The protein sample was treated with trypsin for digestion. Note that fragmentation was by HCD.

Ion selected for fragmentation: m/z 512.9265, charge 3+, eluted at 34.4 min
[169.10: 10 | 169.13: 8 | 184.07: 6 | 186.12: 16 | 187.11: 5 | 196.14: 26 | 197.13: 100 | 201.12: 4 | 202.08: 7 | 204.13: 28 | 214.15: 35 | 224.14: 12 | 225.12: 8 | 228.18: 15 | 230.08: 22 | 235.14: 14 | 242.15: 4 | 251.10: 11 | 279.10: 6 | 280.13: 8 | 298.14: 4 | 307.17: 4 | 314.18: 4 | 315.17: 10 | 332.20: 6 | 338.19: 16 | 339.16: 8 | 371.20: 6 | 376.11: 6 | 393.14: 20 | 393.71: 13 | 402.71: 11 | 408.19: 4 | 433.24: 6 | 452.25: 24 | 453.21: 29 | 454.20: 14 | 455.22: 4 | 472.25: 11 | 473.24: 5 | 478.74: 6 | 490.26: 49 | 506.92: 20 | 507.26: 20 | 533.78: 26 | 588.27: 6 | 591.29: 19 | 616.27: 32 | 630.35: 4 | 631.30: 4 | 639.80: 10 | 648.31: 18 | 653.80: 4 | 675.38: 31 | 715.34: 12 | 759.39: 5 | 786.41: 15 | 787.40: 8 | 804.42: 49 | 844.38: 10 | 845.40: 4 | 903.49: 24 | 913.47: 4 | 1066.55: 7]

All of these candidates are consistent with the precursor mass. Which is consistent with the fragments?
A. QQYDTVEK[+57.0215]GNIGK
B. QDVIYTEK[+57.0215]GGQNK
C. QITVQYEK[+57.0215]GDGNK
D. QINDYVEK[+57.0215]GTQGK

It is D, QINDYVEK[+57.0215]GTQGK. The matched b and y ions number 1 for A, 0 for B, 2 for C and 14 for D.

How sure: high
Assigned peaks:
- y5, 490.26
- y7, 804.42
- a2, 214.15
- b5-H2O, 616.27
- y6, 675.38
- b4-H2O, 453.21
- y2, 204.13
- y9++, 533.78
- y8, 903.49
- y8++, 452.25
- internal ND, 230.08
- internal NDY, 393.14
- p-H2O+++ 13C, 507.26
- p-H2O+++, 506.92
- y10++, 591.29
- y11++, 648.31
- y2-H2O, 186.12
- y6++, 338.19
- y7-H2O, 786.41
- b4-NH3, 454.20
- y7-H2O++, 393.71
- b2-H2O, 224.14
- b6-H2O, 715.34
- y7++, 402.71
- y5-H2O, 472.25
- internal DY-CO, 251.10
- b7-H2O, 844.38
- y3-NH3, 315.17
- y11-NH3++, 639.80
- b2-NH3, 225.12
- b3-NH3, 339.16
- y7-NH3, 787.40
- y9, 1066.55
- internal ND-CO, 202.08
- internal DY, 279.10
- y4, 433.24
- y2-NH3, 187.11
- b2, 242.15
- y3-H2O, 314.18